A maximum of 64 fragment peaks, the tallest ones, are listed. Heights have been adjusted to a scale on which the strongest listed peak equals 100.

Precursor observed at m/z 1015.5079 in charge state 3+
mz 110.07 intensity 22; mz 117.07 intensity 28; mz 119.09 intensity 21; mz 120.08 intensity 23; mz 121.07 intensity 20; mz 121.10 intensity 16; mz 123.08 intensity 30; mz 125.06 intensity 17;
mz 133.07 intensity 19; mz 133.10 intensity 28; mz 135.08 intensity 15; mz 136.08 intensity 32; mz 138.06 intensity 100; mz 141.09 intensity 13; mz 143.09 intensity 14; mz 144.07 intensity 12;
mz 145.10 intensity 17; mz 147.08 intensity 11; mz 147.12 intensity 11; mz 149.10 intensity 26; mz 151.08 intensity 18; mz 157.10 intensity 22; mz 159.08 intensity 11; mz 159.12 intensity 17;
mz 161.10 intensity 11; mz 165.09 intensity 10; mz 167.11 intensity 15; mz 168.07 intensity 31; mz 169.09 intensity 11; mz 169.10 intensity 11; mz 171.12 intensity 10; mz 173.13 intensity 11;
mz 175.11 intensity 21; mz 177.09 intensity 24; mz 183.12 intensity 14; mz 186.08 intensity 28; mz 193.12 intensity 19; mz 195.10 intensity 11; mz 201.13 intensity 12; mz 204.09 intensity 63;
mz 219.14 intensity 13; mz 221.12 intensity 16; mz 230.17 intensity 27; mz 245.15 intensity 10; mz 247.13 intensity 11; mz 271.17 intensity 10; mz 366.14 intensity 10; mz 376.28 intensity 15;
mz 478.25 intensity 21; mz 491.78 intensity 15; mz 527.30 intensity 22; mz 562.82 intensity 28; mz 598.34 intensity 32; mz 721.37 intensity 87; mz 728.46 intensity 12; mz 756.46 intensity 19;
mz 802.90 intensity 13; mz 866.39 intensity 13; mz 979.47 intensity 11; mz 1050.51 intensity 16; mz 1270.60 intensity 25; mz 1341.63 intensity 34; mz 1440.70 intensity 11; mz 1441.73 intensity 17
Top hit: [TMT6plex]-RGEAIPEAAAMDYVAGYALC[Carbamidomethyl]LDMTAR (confident)
Explained intensity: 33%
Protein: Oxaloacetate tautomerase FAHD1, mitochondrial (Fahd1, Q8R0F8)
Species: Mus musculus
Residues whose order the peaks leave open: R1-I5, P6-E7, M11-D12, G16-Y17, C20-D22, M23-R26
Peak assignments:
mz 110.07 intensity 22 assignment ?; mz 117.07 intensity 28 assignment ?; mz 119.09 intensity 21 assignment ?; mz 120.08 intensity 23 assignment ?; mz 121.07 intensity 20 assignment ?; mz 121.10 intensity 16 assignment ?; mz 123.08 intensity 30 assignment ?; mz 125.06 intensity 17 assignment ?;
mz 133.07 intensity 19 assignment ?; mz 133.10 intensity 28 assignment ?; mz 135.08 intensity 15 assignment ?; mz 136.08 intensity 32 assignment immonium Y; mz 138.06 intensity 100 assignment ?; mz 141.09 intensity 13 assignment ?; mz 143.09 intensity 14 assignment ?; mz 144.07 intensity 12 assignment ?;
mz 145.10 intensity 17 assignment ?; mz 147.08 intensity 11 assignment ?; mz 147.12 intensity 11 assignment ?; mz 149.10 intensity 26 assignment ?; mz 151.08 intensity 18 assignment ?; mz 157.10 intensity 22 assignment ?; mz 159.08 intensity 11 assignment ?; mz 159.12 intensity 17 assignment ?;
mz 161.10 intensity 11 assignment ?; mz 165.09 intensity 10 assignment ?; mz 167.11 intensity 15 assignment ?; mz 168.07 intensity 31 assignment ?; mz 169.09 intensity 11 assignment ?; mz 169.10 intensity 11 assignment ?; mz 171.12 intensity 10 assignment ?; mz 173.13 intensity 11 assignment ?;
mz 175.11 intensity 21 assignment ?; mz 177.09 intensity 24 assignment ?; mz 183.12 intensity 14 assignment ?; mz 186.08 intensity 28 assignment ?; mz 193.12 intensity 19 assignment ?; mz 195.10 intensity 11 assignment ?; mz 201.13 intensity 12 assignment ?; mz 204.09 intensity 63 assignment ?;
mz 219.14 intensity 13 assignment ?; mz 221.12 intensity 16 assignment ?; mz 230.17 intensity 27 assignment whole tag; mz 245.15 intensity 10 assignment ?; mz 247.13 intensity 11 assignment ?; mz 271.17 intensity 10 assignment ?; mz 366.14 intensity 10 assignment ?; mz 376.28 intensity 15 assignment ?;
mz 478.25 intensity 21 assignment y4+; mz 491.78 intensity 15 assignment b7++; mz 527.30 intensity 22 assignment b8++; mz 562.82 intensity 28 assignment b9++; mz 598.34 intensity 32 assignment b10++; mz 721.37 intensity 87 assignment b12++; mz 728.46 intensity 12 assignment a5+; mz 756.46 intensity 19 assignment b5+;
mz 802.90 intensity 13 assignment b13++; mz 866.39 intensity 13 assignment y7+; mz 979.47 intensity 11 assignment y8+; mz 1050.51 intensity 16 assignment y9+; mz 1270.60 intensity 25 assignment y11+; mz 1341.63 intensity 34 assignment y12+; mz 1440.70 intensity 11 assignment y13+; mz 1441.73 intensity 17 assignment b12+

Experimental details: The sample was taken from Mus musculus. Recorded for this sample: strain: C57BL/6N; material: small intestine; extract: glycopeptide enriched (ZIC-HILIC); sex: 5 male and 5 female mice plus pooled reference in one TMT set. Digestion was done with trypsin. Fragmentation by HCD; spectra measured on Orbitrap Exploris 240.